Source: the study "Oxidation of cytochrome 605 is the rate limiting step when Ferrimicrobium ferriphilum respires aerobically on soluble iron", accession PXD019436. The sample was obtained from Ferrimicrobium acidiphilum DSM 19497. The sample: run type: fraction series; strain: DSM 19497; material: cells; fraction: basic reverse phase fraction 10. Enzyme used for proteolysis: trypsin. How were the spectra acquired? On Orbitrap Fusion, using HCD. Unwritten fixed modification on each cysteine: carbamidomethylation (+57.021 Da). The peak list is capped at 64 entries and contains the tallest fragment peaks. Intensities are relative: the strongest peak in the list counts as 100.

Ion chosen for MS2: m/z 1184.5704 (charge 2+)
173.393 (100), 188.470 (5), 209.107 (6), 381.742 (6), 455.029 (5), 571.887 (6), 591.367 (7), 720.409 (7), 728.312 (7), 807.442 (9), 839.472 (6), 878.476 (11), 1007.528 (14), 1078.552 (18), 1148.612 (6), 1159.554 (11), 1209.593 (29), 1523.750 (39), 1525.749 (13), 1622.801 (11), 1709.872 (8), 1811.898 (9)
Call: DVVDETSVSNLMAEASEFGVIR [fairly confident]
Modifications: none
Theoretical neutral mass: 2367.1264 Da
Error: -0.1 ppm
Share of listed intensity explained: 51%
Source protein: 3-oxoacyl-[acyl-carrier-protein] reductase FabG (fabG1, A0A0D8FXX1)
Protein's organism: Ferrimicrobium acidiphilum
Neutral mass: 2367.126 Da
Specificity: one end was not made by the enzyme
Fragment annotation:
y5: 591.367
y6: 720.409
y7: 807.442
y8: 878.476
y9: 1007.528
y10: 1078.552
y11: 1209.593
y14: 1523.750
y15: 1622.801
y16: 1709.872
b11: 1159.554
b7-H2O: 728.312